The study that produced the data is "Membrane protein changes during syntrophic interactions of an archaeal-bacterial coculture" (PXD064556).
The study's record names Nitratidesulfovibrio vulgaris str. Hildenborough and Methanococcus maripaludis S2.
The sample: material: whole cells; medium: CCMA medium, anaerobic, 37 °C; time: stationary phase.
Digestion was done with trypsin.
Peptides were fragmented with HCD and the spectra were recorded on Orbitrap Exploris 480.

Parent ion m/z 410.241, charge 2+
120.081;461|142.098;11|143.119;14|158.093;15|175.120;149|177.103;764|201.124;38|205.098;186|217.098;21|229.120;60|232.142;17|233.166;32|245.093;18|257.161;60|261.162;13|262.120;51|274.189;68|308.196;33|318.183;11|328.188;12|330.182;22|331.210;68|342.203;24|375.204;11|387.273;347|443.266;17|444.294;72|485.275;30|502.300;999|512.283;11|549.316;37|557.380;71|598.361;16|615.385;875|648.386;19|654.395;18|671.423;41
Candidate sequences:
#1 GFIDIVR (confidence 50%)
#2 GFLDLVR (confidence 50%)
Mass alone cannot separate the I and L versions.
What each peak is (best match):
120.081,imm F
158.093,y(1)-NH3
175.120,y(1)
177.103,a(2)
201.124,internal ID-CO
205.098,b(2)
229.120,internal ID
233.166,internal FI-CO
257.161,y(2)-NH3
261.162,internal FI
274.189,y(2)
308.196,y(5)^2+
318.183,b(3)
328.188,internal DIV
342.203,internal IDI
387.273,y(3)
485.275,y(4)-NH3
502.300,y(4)
598.361,y(5)-NH3
615.385,y(5)